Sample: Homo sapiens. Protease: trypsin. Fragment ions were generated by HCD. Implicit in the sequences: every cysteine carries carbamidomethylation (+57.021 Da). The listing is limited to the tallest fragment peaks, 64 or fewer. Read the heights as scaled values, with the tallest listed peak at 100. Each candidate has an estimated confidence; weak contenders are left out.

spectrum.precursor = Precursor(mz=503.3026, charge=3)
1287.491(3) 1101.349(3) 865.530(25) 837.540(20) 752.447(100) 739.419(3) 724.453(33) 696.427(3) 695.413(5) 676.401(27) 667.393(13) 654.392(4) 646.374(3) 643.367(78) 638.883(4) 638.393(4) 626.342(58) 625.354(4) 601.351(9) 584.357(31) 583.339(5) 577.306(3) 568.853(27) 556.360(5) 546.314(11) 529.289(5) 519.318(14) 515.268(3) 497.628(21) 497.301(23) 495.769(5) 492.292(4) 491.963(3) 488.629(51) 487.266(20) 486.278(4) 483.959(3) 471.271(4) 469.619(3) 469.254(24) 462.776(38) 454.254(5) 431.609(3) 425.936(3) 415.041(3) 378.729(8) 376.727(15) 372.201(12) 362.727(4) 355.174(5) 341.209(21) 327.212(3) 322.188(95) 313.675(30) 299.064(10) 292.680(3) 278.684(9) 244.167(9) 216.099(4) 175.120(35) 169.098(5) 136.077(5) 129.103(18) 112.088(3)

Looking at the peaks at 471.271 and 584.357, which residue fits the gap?
Gap of 113.086 observed, consistent with residue mass 113.084 for leucine or isoleucine (L/I).

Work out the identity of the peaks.
752.45: b7, 322.19: y5²⁺, 643.37: y5, 626.34: y5-NH3, 462.78: y8²⁺, 175.12: y1, 724.45: a7, 584.36: b5, 313.68: y5-NH3²⁺, 568.85: y10²⁺, 865.53: b8, 469.25: internal PSQR, 497.30: parent-H2O³⁺, 497.63: parent-NH3³⁺, 341.21: b6²⁺, 837.54: a8, 376.73: b7²⁺, 519.32: y9²⁺, 667.39: b12²⁺, 372.20: b3, 546.31: y4, 378.73: y6²⁺, 169.10: internal PA, 529.29: y4-NH3, 695.41: y12-NH3²⁺, 556.36: a5, 355.17: b3-NH3, 638.39: y11-NH3²⁺, 625.35: y5-H2O, 471.27: b4, 216.10: b2, 292.68: b5²⁺, 469.62: y12³⁺, 739.42: y6-NH3, 112.09: R-NH3 immonium

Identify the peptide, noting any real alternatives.
TNRVLPAIPSQRR [0.99]